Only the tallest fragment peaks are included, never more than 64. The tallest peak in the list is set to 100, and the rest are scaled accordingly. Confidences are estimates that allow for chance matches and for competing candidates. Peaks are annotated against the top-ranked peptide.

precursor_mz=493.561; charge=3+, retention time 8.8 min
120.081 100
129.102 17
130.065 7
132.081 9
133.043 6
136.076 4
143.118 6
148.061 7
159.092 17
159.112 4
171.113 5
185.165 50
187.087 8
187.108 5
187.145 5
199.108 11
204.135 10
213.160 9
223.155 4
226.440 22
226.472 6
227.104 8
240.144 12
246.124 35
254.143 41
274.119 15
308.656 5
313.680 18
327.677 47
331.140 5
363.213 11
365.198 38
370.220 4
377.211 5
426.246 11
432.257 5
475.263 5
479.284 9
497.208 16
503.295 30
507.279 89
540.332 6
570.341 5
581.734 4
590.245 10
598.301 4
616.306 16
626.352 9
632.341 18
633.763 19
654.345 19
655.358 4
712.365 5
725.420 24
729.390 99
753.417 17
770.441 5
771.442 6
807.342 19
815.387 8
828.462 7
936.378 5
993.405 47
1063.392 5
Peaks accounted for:
204.135  y2
475.263  y4
807.342  y7
936.378  y8
993.405  y9
497.208  y9^2+
590.245  y10^2+
633.763  y11^2+
213.160  b2
129.102  y1-H2O
187.108  y2-NH3
581.734  y10-NH3^2+
185.165  a2
133.043  imm C(cam)
159.092  imm W
Best match: IVSWGEGC[Carbamidomethyl]DRDGK (near certain)
Modified residues: carbamidomethylation on C8
Formula: C61H95N19O22S
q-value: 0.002
Measured neutral mass: 1477.661 Da
Termini: one end was not made by the enzyme

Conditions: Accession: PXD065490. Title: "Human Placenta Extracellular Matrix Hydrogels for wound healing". The origin of the sample is Homo sapiens. Experimental condition: material: decellularized placental extracellular matrix. The protein sample was treated with trypsin for digestion. Analysis was carried out on Orbitrap Exploris 480.